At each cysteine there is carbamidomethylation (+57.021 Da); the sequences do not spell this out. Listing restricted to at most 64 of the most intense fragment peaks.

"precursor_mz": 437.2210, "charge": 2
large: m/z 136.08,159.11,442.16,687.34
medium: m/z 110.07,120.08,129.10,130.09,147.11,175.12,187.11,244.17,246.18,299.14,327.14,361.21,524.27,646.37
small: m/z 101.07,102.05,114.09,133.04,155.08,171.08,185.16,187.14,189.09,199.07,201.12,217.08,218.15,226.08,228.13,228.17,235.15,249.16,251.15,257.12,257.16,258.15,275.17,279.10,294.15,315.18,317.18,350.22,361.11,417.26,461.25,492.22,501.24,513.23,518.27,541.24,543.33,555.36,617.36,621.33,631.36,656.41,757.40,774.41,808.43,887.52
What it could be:
  SVYYDVK (0.99)
Formula: C41H60N8O13
Bonds covered: 5 of 6
Order taken from the database: S1-V2
Labelled peaks:
mz,ion
147.11,y1
246.18,y2
361.21,y3
524.27,y4
687.34,y5
187.11,b2
513.23,b4
129.10,y1-H2O
130.09,y1-NH3
228.17,y2-H2O
159.11,a2
279.10,internal-YD
299.14,internal-YY-CO
327.14,internal-YY
442.16,internal-YYD
136.08,imm Y

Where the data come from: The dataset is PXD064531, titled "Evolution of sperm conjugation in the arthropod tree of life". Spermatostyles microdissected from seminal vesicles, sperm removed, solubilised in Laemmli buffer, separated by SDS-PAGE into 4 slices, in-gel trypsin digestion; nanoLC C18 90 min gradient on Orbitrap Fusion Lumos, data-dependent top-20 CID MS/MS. Sample conditions: organism: Cuerna striata; material: spermatostyles (pooled from several males); extract: SDS-PAGE gel slice, in-gel tryptic digest; fraction: gel slice 4. enzyme=trypsin. Acquisition instrument: Orbitrap Fusion Lumos.